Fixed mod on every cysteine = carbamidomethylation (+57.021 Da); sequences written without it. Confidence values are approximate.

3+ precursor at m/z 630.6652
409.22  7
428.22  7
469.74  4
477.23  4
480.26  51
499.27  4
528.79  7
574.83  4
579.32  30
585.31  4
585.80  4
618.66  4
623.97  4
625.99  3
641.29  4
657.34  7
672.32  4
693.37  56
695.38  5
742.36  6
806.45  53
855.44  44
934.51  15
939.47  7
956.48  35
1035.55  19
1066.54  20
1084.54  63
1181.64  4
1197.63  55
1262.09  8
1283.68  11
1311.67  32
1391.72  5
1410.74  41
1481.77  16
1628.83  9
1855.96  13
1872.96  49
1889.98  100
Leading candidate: FHK[hydroxyisobutyryl]DGALTQLNVAFSR
Posterior probability: 90%
Not ruled out: none close
PTMs: hydroxyisobutyrylation on K3 | Chemical formula: C85H132N24O25 | Mass error: -3.1 ppm | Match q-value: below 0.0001 | Protein: NADPH--cytochrome P450 reductase (Por, P37040) | Position in protein: 582-597 | Observed mass: 1888.974 Da | Order not fixed by the main ion series: F1-K3, D4-A6, S15-R16
Assignments: 409.22 y(3), 428.22 b(7)(2+), 469.74 b(8)-H2O(2+), 480.26 y(4), 499.27 b(3), 574.83 y(10)(2+), 579.32 y(5), 693.37 y(6), 742.36 b(6), 806.45 y(7), 855.44 b(7), 934.51 y(8), 956.48 b(8), 1035.55 y(9), 1066.54 b(9)-H2O, 1084.54 b(9), 1197.63 b(10), 1283.68 a(11), 1311.67 b(11), 1391.72 y(13), 1410.74 b(12), 1481.77 b(13), 1628.83 b(14), 1889.98 precursor

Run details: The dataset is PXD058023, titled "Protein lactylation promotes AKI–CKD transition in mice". Sample species: Mus musculus. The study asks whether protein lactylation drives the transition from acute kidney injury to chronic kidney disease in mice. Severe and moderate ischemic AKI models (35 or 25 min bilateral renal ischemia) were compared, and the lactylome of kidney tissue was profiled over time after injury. For digestion, trypsin was used. Note that the instrument was timsTOF Pro. These are deconvoluted peaks, so an ion of higher charge, the precursor included, can appear at its 1+ m/z.